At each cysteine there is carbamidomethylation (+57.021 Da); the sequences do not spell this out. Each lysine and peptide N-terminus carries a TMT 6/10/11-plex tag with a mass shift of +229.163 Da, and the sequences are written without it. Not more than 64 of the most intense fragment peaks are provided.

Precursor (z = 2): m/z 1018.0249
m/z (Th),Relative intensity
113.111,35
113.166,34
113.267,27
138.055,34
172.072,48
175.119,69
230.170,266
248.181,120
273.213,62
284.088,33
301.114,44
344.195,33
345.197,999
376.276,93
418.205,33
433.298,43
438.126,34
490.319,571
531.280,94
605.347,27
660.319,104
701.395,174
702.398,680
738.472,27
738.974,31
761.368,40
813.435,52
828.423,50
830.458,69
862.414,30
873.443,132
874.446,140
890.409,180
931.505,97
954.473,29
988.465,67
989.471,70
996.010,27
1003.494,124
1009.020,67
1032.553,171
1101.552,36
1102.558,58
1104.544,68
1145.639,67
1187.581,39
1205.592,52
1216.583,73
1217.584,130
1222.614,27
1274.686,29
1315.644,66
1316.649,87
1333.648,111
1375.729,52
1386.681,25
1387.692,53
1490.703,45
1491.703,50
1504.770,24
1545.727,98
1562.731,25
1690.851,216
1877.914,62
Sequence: N[Deamidated]WETEITTQPDGGK [very strong]
Mods: deamidation on N1
Formula: C83[13C]8H141N19[15N]2O31
Calculated monoisotopic mass: 2034.0311 Da
Share of listed intensity explained: 70%
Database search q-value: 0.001
Protein match: Tetranectin (Clec3b, P43025)
Position in protein: 156-169
Species: Mus musculus
Order not shown by the fragments: none
Annotated peaks:
mz,ion
376.276,y1
433.298,y2
490.319,y3
605.347,y4
702.398,y5
830.458,y6
931.505,y7
1032.553,y8
1145.639,y9
1274.686,y10
1375.729,y11
1504.770,y12
1690.851,y13
345.197,b1
531.280,b2
660.319,b3
761.368,b4
890.409,b5
1003.494,b6
1104.544,b7
1205.592,b8
1333.648,b9
1545.727,b11
813.435,y6-NH3
1187.581,b8-H2O
1315.644,b9-H2O
862.414,a5
1009.020,precursor-H2O(2+)
230.170,cleaved tag
1316.649,b9-H2O+i

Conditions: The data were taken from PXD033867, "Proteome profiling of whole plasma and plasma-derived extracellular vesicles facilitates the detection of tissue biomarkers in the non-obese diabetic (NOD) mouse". The biological source of the sample is Mus musculus. Plasma from pre-diabetic NOD mice (a type 1 diabetes model) was profiled as whole depleted plasma and as plasma-derived extracellular vesicle fractions. The aim was to test whether parallel analysis increases proteome depth and helps find tissue-enriched proteins. Recorded for this sample: strain: NOD; fraction: HiRIEF fraction 01. Cleavage enzyme: trypsin. Note that the data were acquired on Q Exactive HF with HCD fragmentation.